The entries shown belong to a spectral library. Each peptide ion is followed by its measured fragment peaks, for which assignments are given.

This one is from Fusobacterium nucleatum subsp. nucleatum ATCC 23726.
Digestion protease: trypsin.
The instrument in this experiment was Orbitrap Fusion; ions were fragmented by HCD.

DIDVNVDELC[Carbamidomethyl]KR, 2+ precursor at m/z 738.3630
129.10 (24)
130.09 (7)
133.06 (8)
136.08 (10)
147.11 (14)
157.13 (7)
169.10 (8)
175.12 (27) <y1>
183.11 (6)
185.13 (19)
186.12 (6) <int(VN-CO)>
187.11 (27) <int(DV-CO)>
191.12 (7)
201.12 (100) <a2>
214.12 (10) <int(VN)>
215.10 (23) <int(DV)>
226.12 (12)
227.10 (7)
229.12 (50) <b2>
235.11 (11)
244.09 (19)
244.13 (11)
258.15 (9)
261.16 (36)
263.10 (12)
267.15 (15)
276.16 (13)
287.18 (13)
295.14 (9)
329.15 (15) <int(DVN)>
332.20 (33)
334.16 (7)
335.16 (8)
344.15 (74) <b3>
356.15 (11)
408.23 (30)
409.19 (6)
410.17 (7)
451.27 (7)
463.25 (9) <y3>
502.25 (62)
517.26 (8) <y8(2+)>
555.29 (24)
573.29 (11)
576.33 (16) <y4>
626.33 (9)
644.33 (10)
647.32 (7)
705.37 (35) <y5>
723.38 (11)
759.35 (21)
820.40 (59) <y6>
826.40 (7)
872.44 (10)
886.44 (7)
919.47 (33) <y7>
923.46 (7)
1000.49 (9)
1016.49 (21) <y8-NH3>
1033.51 (71) <y8>
1118.54 (7)
1132.58 (16) <y9>
1230.58 (8) <y10-NH3>
1247.61 (23) <y10>
Assignment confidence: 99%

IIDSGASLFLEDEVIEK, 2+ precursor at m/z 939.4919
157.13 (12)
173.45 (29)
175.12 (33)
183.15 (28)
185.13 (18)
198.09 (17) <int(SGA-H2O)>
199.18 (100) <a2>
201.12 (12)
211.14 (16)
216.10 (17) <int(SGA)>
225.10 (31)
226.08 (28)
227.18 (27) <b2>
229.12 (16)
230.08 (12)
233.17 (14)
235.11 (16)
242.08 (17) <int(DSG-H2O)>
243.11 (53)
243.13 (12)
258.15 (24) <y2-H2O>
260.09 (13) <int(DSG)>
261.16 (16)
267.12 (12)
268.17 (16)
276.16 (18) <y2>
331.13 (40) <int(DSGA)>
337.19 (14)
338.18 (20)
339.17 (15)
342.20 (22) <b3>
344.15 (13) <int(DEV)>
352.13 (18)
356.19 (28)
389.24 (28) <y3>
398.20 (13)
444.21 (19)
480.26 (66)
487.21 (15) <int(LEDE)>
488.31 (20) <y4>
513.23 (18)
529.35 (14)
531.24 (12)
586.28 (14)
617.35 (18) <y5>
706.41 (12)
732.38 (24) <y6>
734.41 (23)
765.39 (14)
861.42 (24) <y7>
931.49 (40)
974.51 (31) <y8>
1070.53 (50)
1121.58 (36) <y9>
1123.56 (15)
1124.54 (13)
1145.60 (34)
1169.60 (19)
1234.66 (12) <y10>
1256.63 (12)
1313.65 (43)
1321.69 (21) <y11>
1426.73 (14)
1523.79 (71)
Assignment confidence: 99%